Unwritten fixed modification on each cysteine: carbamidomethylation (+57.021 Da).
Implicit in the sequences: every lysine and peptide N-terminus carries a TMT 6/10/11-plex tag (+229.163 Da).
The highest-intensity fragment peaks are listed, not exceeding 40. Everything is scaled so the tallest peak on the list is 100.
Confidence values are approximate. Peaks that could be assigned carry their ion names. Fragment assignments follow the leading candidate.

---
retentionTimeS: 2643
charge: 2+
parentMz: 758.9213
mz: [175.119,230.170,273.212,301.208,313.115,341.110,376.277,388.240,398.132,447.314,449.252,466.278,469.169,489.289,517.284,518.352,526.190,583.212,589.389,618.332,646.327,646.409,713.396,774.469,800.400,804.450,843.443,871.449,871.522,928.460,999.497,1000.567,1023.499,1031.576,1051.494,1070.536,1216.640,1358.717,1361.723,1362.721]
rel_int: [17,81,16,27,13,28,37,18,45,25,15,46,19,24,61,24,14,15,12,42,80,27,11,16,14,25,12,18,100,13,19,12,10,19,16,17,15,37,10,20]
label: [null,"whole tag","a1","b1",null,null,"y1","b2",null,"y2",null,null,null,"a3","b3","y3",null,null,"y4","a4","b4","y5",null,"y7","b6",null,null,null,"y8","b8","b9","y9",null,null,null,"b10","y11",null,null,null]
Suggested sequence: ASEEPGAGAAAK
Estimated confidence: 99%
Elemental formula: C59[13C]8H111N15[15N]2O22 | Mass error: -1.2 ppm | Intensity explained: 64% | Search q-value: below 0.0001 | Order taken from the database: none

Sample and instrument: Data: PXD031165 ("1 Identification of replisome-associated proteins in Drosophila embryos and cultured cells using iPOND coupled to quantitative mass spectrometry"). organism=Drosophila melanogaster. Sample conditions: extract: iPOND streptavidin pull-down of EdU-labelled nascent chromatin; multiplexed conditions: EdU pulse and thymidine chase replicates. Cleavage enzyme: trypsin. Peptide fragmentation: HCD.